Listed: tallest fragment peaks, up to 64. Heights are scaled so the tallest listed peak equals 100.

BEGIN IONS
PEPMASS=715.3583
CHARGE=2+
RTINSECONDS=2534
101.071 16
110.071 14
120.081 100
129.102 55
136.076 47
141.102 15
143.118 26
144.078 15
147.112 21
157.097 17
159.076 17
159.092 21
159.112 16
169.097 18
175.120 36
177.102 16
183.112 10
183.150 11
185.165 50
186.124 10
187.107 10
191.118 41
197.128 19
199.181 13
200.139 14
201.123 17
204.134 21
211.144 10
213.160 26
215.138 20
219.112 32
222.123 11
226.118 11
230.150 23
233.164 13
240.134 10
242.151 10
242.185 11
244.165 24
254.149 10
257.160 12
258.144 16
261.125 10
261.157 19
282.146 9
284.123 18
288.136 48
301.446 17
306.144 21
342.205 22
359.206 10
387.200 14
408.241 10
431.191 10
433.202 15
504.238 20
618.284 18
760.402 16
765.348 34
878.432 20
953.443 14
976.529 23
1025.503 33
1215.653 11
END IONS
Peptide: AFSVFLFNAD[+57.0215]NK - high
Mods: carbamidomethylation on D10 | Molecular formula: C67H96N16O19 | Share of listed intensity explained: 37% | Taxon: Equus caballus
Peak annotations: 120.081 imm F | 129.102 y1-H2O | 147.112 y1 | 191.118 a2 | 219.112 b2 | 261.157 y2 | 288.136 b3-H2O | 306.144 b3 | 387.200 b4-H2O | 433.202 y3 | 504.238 y4 | 618.284 y5 | 765.348 y6 | 878.432 y7 | 1025.503 y8

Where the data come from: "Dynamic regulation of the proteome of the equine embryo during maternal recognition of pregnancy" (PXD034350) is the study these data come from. Derived from Equus caballus. Conditions of this sample: material: embryo (conceptus). Enzymatic digestion was performed using trypsin. Precursors were fragmented using HCD; instrument: Q Exactive HF.